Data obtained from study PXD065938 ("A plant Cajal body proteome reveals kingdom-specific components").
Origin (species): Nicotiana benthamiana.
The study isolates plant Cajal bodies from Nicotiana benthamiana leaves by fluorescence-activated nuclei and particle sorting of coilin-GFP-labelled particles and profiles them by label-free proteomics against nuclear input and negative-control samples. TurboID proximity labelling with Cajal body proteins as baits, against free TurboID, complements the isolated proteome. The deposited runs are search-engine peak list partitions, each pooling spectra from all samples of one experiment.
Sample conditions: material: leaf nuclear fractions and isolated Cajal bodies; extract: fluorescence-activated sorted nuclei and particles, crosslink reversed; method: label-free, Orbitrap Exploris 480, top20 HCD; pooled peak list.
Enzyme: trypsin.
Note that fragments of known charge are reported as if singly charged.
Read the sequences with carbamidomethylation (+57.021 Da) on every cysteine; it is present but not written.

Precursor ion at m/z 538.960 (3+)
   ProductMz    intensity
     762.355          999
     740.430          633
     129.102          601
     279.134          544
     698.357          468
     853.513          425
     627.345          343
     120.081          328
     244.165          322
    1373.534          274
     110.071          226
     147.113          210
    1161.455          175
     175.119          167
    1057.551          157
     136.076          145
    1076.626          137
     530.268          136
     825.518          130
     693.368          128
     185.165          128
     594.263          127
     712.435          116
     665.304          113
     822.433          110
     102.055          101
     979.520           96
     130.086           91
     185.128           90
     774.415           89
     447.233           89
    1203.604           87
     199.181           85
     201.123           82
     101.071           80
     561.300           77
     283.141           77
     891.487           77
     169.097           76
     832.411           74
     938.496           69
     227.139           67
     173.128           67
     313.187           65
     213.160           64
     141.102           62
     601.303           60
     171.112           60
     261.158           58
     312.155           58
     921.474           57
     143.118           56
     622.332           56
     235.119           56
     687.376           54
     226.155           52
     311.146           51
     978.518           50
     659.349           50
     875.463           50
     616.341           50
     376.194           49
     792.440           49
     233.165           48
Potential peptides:
1) LLREDILPAM(ox)ASNR [99%]
Calculated monoisotopic mass: 1613.8559 Da | Matched intensity: 41% | Bond coverage: 8 of 13 | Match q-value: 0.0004 | Order taken from the database: L1-D5, S12-N13
Interpreted peaks: 175.12 -> y1 +R, 376.19 -> y3 +SN, 447.23 -> y4 +A, 594.26 -> y5 +M(ox), 665.30 -> y6 +A, 762.36 -> y7 +P, 627.35 -> b5, 740.43 -> b6 +I, 853.51 -> b7 +L, 530.27 -> y5-CH4SO, 601.30 -> y6-CH4SO, 698.36 -> y7-CH4SO, 199.18 -> a2, 712.44 -> a6, 825.52 -> a7, 102.06 -> Imm-E